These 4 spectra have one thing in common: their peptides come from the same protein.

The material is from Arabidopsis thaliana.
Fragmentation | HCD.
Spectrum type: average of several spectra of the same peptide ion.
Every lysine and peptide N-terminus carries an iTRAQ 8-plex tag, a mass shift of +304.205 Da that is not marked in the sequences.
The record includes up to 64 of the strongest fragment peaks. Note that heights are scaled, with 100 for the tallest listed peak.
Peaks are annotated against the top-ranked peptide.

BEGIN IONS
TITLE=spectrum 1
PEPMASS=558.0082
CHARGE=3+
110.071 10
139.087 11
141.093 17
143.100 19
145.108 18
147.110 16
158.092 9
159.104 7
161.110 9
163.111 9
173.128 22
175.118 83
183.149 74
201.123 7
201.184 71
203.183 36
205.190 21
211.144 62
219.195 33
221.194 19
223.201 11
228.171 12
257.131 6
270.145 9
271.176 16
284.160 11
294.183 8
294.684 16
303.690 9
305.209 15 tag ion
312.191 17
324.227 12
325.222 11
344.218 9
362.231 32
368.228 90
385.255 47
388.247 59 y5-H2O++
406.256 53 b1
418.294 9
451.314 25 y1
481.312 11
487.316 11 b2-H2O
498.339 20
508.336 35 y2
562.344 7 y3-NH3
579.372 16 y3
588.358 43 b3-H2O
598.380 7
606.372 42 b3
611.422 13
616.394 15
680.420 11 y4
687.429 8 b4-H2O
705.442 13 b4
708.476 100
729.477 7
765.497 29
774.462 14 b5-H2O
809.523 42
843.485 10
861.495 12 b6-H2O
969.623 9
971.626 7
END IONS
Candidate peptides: {"TVTVSSLTAGK": "99%"}

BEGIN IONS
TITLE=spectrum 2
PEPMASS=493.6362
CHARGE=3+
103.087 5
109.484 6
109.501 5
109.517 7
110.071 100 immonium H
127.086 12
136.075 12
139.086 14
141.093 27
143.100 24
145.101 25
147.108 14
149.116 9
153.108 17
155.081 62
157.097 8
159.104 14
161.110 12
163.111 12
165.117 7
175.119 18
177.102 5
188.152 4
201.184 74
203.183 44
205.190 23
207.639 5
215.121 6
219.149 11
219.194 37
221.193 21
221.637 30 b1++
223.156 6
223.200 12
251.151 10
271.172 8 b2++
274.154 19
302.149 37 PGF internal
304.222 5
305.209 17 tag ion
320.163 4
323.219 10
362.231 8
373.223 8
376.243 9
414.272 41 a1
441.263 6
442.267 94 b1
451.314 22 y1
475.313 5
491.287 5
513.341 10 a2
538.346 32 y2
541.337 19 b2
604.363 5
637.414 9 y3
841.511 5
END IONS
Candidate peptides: {"HVPGFVSK": "99%"}

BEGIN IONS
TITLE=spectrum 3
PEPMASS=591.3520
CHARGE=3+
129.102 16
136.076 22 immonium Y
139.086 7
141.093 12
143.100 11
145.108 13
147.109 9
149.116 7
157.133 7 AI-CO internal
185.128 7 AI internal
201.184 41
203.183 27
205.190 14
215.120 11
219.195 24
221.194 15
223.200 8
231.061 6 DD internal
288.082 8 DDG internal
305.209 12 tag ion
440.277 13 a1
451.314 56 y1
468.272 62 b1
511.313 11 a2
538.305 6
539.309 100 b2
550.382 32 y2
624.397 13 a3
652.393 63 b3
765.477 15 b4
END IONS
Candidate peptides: {"YAILADDGVVK": "99%"}

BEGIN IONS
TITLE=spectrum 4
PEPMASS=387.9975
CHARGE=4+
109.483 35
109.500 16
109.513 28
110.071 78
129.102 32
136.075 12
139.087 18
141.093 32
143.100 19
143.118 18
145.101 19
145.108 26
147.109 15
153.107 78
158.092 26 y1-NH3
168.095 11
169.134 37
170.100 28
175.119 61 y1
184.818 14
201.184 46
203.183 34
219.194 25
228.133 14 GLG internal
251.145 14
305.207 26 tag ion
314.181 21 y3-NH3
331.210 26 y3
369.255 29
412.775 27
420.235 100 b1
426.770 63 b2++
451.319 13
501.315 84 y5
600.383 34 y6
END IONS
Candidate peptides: {"DKPVGLGVR": "99%"}

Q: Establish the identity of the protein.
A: Peroxiredoxin-2E, chloroplastic (PRXIIE, Q949U7).

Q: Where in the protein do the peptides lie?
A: TVTVSSLTAGK (96-106), HVPGFVSK (125-132), DKPVGLGVR (190-198), YAILADDGVVK (202-212).

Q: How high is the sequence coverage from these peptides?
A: The protein has 234 residues and they cover 39 of them (17%).